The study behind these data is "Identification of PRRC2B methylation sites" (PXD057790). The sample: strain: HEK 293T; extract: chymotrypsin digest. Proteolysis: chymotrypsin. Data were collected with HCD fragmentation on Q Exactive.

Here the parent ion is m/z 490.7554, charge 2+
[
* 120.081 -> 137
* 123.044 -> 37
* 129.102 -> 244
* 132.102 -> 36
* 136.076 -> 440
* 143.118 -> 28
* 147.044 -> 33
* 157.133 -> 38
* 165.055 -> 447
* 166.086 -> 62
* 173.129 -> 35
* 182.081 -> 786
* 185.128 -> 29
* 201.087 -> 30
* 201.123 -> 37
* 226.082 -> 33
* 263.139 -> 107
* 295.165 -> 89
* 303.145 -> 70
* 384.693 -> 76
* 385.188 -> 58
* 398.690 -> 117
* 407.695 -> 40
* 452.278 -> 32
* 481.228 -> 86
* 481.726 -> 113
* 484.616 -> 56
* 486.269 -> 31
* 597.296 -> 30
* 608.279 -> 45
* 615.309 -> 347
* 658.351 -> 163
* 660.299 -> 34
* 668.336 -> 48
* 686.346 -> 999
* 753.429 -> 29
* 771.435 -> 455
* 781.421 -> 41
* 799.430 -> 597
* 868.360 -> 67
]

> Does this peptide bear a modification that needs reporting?
No, there is none to report.

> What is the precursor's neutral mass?
Neutral mass: 979.496 Da; formula: (m/z − 1.00728) × 2.

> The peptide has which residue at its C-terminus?
It is tyrosine (Y).

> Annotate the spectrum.
136.076,Imm-Y
157.133,int(AL-CO)
173.129,int(TV-CO)
182.081,y1
185.128,int(AL)
201.087,int(EA)
201.123,int(TV)
295.165,y2
486.269,b4
597.296,b5-H2O
615.309,b5
658.351,a6
668.336,b6-H2O
686.346,b6
771.435,a7
781.421,b7-H2O
799.430,b7

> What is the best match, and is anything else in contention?
- ERTVEALY (confident)

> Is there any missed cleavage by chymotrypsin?
n = 1; after L7.

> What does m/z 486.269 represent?
m/z 486.269 = b4; the first 4 residues (ERTV), charge 1+.

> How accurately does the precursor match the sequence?
Calculation gives m/z 490.7560, hence an error of -1.2 ppm.